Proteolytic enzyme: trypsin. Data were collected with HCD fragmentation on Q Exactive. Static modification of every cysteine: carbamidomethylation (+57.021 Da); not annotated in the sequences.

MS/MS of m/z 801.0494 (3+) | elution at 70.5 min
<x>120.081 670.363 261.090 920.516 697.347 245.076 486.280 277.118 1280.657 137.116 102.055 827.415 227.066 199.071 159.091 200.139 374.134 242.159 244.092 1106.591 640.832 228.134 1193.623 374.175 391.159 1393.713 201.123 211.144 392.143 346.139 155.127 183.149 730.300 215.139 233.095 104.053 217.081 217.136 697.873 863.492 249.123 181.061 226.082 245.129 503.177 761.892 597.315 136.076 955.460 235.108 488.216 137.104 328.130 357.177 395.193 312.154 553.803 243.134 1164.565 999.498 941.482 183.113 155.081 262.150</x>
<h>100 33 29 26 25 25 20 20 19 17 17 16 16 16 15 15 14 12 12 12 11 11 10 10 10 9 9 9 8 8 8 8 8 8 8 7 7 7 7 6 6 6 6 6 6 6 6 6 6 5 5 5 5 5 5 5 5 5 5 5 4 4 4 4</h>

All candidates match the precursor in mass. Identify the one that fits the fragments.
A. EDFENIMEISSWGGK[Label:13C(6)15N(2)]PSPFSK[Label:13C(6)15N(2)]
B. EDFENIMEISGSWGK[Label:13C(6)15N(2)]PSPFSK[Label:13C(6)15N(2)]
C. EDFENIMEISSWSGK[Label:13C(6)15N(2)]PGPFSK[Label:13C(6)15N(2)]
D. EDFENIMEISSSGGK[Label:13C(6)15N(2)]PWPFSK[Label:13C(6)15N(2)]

A: EDFENIMEISSWGGK[Label:13C(6)15N(2)]PSPFSK[Label:13C(6)15N(2)].

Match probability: 99%
Annotated peaks: 120.081 = imm(F) | 670.363 = y6 | 261.090 = internal ME | 920.516 = y9 | 245.076 = b2 | 486.280 = y4 | 277.118 = internal FE | 1280.657 = y12 | 137.116 = y1-18 | 102.055 = a1 | 827.415 = y15(2+) | 227.066 = b2-18 | 159.091 = imm(W) | 200.139 = internal NI-28 | 374.134 = b3-18 | 242.159 = y2 | 244.092 = internal EN | 1106.591 = y10 | 640.832 = y12(2+) | 228.134 = internal NI | 1193.623 = y11 | 374.175 = internal IME | 391.159 = internal FEN | 201.123 = internal IS | 392.143 = b3 | 155.127 = y1 | 730.300 = b6-18 | 215.139 = internal EI-28 | 233.095 = internal ME-28 | 104.053 = imm(M) | 217.081 = a2 | 217.136 = internal IM-28 | 863.492 = y8 | 249.123 = internal FE-28 | 226.082 = internal EN-18 | 245.129 = internal IM | 503.177 = b4-18 | 761.892 = y14(2+) | 597.315 = y11(2+) | 235.108 = internal FS | 488.216 = internal ENIM | 357.177 = internal ENI | 553.803 = y10(2+) | 243.134 = internal EI | 183.113 = internal IS-18